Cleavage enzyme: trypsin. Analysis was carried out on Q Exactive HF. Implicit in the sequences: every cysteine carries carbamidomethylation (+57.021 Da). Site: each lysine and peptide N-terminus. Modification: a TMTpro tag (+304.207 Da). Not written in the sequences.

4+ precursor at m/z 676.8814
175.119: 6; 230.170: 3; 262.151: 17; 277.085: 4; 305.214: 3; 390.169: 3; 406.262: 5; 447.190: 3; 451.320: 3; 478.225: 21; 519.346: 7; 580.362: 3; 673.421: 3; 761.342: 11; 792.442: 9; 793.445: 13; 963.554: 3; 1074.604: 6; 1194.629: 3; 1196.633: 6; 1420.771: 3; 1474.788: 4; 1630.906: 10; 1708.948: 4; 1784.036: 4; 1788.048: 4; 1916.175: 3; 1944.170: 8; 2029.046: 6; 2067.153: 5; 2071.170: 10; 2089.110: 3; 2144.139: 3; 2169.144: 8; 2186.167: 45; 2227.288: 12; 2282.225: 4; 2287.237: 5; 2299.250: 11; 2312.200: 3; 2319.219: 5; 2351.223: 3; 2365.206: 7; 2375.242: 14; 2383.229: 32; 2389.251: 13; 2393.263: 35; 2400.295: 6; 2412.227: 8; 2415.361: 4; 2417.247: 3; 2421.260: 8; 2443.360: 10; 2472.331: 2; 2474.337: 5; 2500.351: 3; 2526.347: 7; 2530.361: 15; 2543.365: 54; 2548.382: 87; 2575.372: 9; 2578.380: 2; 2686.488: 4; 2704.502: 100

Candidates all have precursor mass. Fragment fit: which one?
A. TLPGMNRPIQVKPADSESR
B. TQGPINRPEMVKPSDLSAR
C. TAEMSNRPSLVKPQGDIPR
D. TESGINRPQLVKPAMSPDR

A; TLPGMNRPIQVKPADSESR. Matched b and y ions: 16 for A, 4 for B, 5 for C and 6 for D.

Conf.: 99%
Peaks accounted for:
175.119 → y1
262.151 → y2
478.225 → y4
761.342 → y7
1420.771 → y10
1630.906 → y12
2089.110 → y16
2186.167 → y17
2299.250 → y18
406.262 → b1
519.346 → b2
673.421 → b4
1074.604 → b7
1944.170 → b12
2227.288 → b15
2443.360 → b17
2169.144 → y17-NH3
2282.225 → y18-NH3
1916.175 → a12
2415.361 → a17
2704.502 → p
305.214 → tag ion